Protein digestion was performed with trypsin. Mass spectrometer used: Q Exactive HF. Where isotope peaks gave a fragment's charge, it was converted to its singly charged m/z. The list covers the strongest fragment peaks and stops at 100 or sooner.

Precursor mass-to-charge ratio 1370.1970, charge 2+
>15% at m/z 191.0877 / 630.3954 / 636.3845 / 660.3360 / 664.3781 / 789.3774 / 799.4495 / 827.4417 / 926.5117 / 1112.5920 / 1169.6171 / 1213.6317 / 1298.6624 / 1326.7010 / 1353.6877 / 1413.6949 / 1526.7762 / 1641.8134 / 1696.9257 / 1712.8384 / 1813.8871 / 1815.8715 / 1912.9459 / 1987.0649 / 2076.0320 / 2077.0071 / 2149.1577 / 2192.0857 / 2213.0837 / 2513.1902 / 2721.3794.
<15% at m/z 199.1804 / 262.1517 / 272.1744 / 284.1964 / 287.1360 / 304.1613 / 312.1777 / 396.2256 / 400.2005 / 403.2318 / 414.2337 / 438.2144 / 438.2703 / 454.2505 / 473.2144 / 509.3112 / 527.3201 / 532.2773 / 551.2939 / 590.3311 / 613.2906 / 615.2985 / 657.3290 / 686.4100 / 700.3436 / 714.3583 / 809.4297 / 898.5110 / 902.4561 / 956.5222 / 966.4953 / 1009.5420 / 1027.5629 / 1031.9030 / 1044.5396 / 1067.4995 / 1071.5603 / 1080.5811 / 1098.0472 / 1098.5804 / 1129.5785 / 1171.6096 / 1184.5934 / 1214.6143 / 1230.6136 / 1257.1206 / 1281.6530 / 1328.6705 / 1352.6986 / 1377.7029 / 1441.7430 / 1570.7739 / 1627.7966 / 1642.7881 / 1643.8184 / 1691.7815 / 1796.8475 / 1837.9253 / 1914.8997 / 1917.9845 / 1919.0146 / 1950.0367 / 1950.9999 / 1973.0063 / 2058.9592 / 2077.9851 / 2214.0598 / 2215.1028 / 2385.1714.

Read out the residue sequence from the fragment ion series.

Precursor: m/z 1370.1970; charge: 2+; neutral mass: 2738.379 Da.

y-ion ladder, read starting at the C-terminus, from H2O plus a proton (19.018):
y2 304.1613: +285.1435 = a gap (could be E + R, or V + W, in either order)
y3 403.2318: +99.0705 = V
y4 532.2773: +129.0455 = E
y5 660.3360: +128.0587 = Q
y6 789.3774: +129.0414 = E
y7 902.4561: +113.0787 = L/I
y9 1112.5920: +210.1359 = a gap (could be L/I + P, in either order)
y10 1169.6171: +57.0251 = G
y11 1298.6624: +129.0453 = E
y12 1413.6949: +115.0325 = D
y13 1526.7762: +113.0813 = L/I
y14 1641.8134: +115.0372 = D
y15 1712.8384: +71.0250 = A
y16 1813.8871: +101.0487 = T
y17 1912.9459: +99.0588 = V
y19 2213.0837: +300.1378 = a gap (could be H + Y, or N + W, in either order)
y21 2385.1714: +172.0877 = a gap (could be A + T, in either order)
Remaining mass between the last y ion and MH+: 354.22 = a gap, left open

b series | from N-terminus | start H+ (1.007):
b? 284.1964: +283.1891 = a gap, left open
b? 527.3201: +243.1237 = a gap (could be D + K, or R + S, in either order)
b? 664.3781: +137.0580 = H
b? 827.4417: +163.0636 = Y
b? 926.5117: +99.0700 = V
b? 1027.5629: +101.0512 = T
b? 1098.5804: +71.0175 = A
b? 1326.7010: +228.1206 = a gap (could be D + L/I, or E + V, in either order)
b? 1441.7430: +115.0420 = D
b? 1570.7739: +129.0309 = E
b? 1627.7966: +57.0227 = G
b? 1837.9253: +210.1287 = a gap (could be L/I + P, in either order)
b? 1950.9999: +113.0746 = L/I

Between the cleavages of b 284.1964 and y 2385.1714, by the precursor mass: 71.03 = A

Reading, N- to C-terminus: [283.1891 Da]A[172.0877 Da]HYVTADLDEG[210.1287 Da]LEQEV[285.1435 Da] (unresolved stretches are given as masses). L stands for leucine or isoleucine, which have the same mass.

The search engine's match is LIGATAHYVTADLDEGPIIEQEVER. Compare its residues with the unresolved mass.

Gap 283.1891 -> LIG (283.190)
Gap 172.0877 -> TA (172.085)
Gap 210.1287 -> PI (210.137)
Gap 285.1435 -> ER (285.144)
Peptide mass: 2738.376 Da (calculated).

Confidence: secure
Peak assignments: 304.1613 = y2, 403.2318 = y3, 532.2773 = y4, 660.3360 = y5, 789.3774 = y6, 902.4561 = y7, 1112.5920 = y9, 1169.6171 = y10, 1298.6624 = y11, 1413.6949 = y12, 1526.7762 = y13, 1641.8134 = y14, 1712.8384 = y15, 1813.8871 = y16, 1912.9459 = y17, 2076.0320 = y18, 2213.0837 = y19, 2385.1714 = y21, 2513.1902 = y23, 1257.1206 = y23^2+, 284.1964 = b3, 527.3201 = b6, 664.3781 = b7, 827.4417 = b8, 926.5117 = b9, 1027.5629 = b10, 1098.5804 = b11, 1213.6317 = b12, 1326.7010 = b13, 1441.7430 = b14, 1570.7739 = b15, 1627.7966 = b16, 1837.9253 = b18, 1950.9999 = b19, 287.1360 = y2-17, 1281.6530 = y11-17, 1796.8475 = y16-17, 2058.9592 = y18-17, 1098.0472 = y19-18^2+, 438.2703 = b5-18, 509.3112 = b6-18, 809.4297 = b8-18, 1009.5420 = b10-18, 1080.5811 = b11-18, 199.1804 = a2, 636.3845 = a7, 799.4495 = a8, 898.5110 = a9, 400.2005 = internal-HYV, 473.2144 = internal-TAHY